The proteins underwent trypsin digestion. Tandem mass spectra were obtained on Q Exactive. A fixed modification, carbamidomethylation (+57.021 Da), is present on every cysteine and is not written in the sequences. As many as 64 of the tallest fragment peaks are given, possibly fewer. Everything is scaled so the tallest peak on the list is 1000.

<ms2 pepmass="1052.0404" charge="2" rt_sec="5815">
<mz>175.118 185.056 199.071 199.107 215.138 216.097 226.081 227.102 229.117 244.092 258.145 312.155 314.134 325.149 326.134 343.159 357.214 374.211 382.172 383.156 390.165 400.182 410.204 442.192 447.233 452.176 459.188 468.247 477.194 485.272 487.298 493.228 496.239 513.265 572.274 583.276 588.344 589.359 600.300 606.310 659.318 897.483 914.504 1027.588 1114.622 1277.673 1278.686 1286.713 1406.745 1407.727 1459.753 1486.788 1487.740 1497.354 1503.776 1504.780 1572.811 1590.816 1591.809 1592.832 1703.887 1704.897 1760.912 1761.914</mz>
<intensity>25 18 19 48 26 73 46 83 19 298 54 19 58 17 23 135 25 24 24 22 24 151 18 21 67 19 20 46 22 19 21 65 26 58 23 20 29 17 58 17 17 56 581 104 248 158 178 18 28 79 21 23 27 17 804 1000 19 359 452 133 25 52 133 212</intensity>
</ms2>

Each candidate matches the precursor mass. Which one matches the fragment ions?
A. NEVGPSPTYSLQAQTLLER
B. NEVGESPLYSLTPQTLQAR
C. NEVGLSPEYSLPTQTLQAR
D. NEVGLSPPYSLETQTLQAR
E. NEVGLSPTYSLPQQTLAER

Result: C, NEVGLSPEYSLPTQTLQAR. b and y ions matched in the spectrum: 6 for A, 13 for B, 17 for C, 14 for D and 11 for E.

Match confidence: 0.99
Annotated peaks:
m/z 175.118: y1
m/z 199.107: int(PT)
m/z 215.138: int(TL)
m/z 216.097: a2
m/z 226.081: b2-H2O
m/z 227.102: int(PE)
m/z 229.117: int(EV)
m/z 244.092: b2
m/z 258.145: int(GLS)
m/z 314.134: int(SPE)
m/z 325.149: b3-H2O
m/z 326.134: b3-NH3
m/z 343.159: b3
m/z 357.214: int(VGLS)
m/z 374.211: y3
m/z 382.172: b4-H2O
m/z 383.156: b4-NH3
m/z 390.165: int(PEY)
m/z 400.182: b4
m/z 477.194: int(SPEY)
m/z 485.272: a5
m/z 487.298: y4
m/z 493.228: int(EYSL)
m/z 496.239: b5-NH3
m/z 513.265: b5
m/z 583.276: b6-NH3
m/z 588.344: y5
m/z 600.300: b6
m/z 897.483: y8-NH3
m/z 914.504: y8
m/z 1027.588: y9
m/z 1114.622: y10
m/z 1277.673: y11
m/z 1278.686: y11 iso1
m/z 1503.776: y13
m/z 1504.780: y13 iso1
m/z 1572.811: y14-H2O
m/z 1590.816: y14
m/z 1591.809: y14 iso1
m/z 1703.887: y15
m/z 1760.912: y16
m/z 1761.914: y16 iso1